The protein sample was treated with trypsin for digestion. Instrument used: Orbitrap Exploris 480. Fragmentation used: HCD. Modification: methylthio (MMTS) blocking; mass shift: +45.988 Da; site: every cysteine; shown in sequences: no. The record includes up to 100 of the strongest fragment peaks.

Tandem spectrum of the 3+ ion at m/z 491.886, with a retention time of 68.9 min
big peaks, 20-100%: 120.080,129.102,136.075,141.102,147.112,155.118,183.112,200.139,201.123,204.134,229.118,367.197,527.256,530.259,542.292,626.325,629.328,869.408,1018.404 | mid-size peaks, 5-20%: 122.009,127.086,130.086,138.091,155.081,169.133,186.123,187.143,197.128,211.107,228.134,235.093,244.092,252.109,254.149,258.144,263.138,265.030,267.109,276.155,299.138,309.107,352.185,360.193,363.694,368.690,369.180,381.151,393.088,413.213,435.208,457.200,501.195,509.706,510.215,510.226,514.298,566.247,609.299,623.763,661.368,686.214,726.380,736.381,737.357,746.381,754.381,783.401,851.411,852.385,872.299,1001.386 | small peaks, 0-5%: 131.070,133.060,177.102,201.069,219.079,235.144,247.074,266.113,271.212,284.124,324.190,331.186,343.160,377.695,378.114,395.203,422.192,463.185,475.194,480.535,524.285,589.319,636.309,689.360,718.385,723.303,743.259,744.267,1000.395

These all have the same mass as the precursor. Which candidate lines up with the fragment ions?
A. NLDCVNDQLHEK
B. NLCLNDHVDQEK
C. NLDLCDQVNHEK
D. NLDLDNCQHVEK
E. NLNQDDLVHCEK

Best fit: C

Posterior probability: 0.99
Fragment ions:
147.112,y1
276.155,y2
413.213,y3
527.256,y4
626.325,y5
754.381,y6
377.695,y6^2+
869.408,y7
435.208,y7^2+
1018.404,y8
509.706,y8^2+
566.247,y9^2+
623.763,y10^2+
228.134,b2
343.160,b3
129.102,y1-H2O
130.086,y1-NH3
258.144,y2-H2O
395.203,y3-H2O
510.226,y4-NH3
609.299,y5-NH3
737.357,y6-NH3
368.690,y6-H2O^2+
369.180,y6-NH3^2+
852.385,y7-NH3
1000.395,y8-H2O
1001.386,y8-NH3
501.195,y8-NH3^2+
211.107,b2-NH3
200.139,a2
378.114,internal DLC
381.151,internal NHE
393.088,internal CDQ
457.200,internal DQVN
Likely also present: KIGEGGFGPVYYGK, 3+, precursor 491.26. Ions: y2 204.134, y3 367.197, y4 530.259, b6 542.292, y5 629.328, b7 689.360, y6 726.380, b8 746.381, y7 783.401